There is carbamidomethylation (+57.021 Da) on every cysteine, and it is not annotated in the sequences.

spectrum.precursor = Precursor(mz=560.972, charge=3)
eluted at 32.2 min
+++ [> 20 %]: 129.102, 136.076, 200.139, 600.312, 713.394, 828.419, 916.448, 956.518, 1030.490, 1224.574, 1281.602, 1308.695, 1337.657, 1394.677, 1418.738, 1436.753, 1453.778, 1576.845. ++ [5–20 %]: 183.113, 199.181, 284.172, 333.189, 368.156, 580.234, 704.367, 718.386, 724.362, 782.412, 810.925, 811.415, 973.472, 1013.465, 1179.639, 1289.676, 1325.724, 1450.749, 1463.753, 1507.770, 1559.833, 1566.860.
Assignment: NLQQQIKDISTQHK - near certain
Monoisotopic mass: 1679.8955 Da; Intensity explained: 44%; Bond coverage: 8 of 13; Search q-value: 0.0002; Protein: Gcf1p (GCF1, Q59QB8); Residues: 78-91; Observed mass: 1679.894 Da; Residues the ladder does not order: Q4-I6, S10-Q12, H13-K14
Peak identities:
y1-H2O+	129.102
a2+	200.139
y2+	284.172
y5+	600.312
y6+	713.394
y12-H2O++	718.386
y7+	828.419
y8+	956.518
y10-H2O+	1179.639
y11-NH3+	1308.695
y11+	1325.724
y12-NH3+	1436.753
y12+	1453.778
y13+	1566.860

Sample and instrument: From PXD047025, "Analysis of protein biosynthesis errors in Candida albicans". This sample is of Candida albicans origin. Experimental condition: strain: T0; genotype: wild type; material: cells; medium: YPD; time: exponential phase (OD 1.0-1.5). Cleaved with trypsin. For these measurements the instrument was Q Exactive.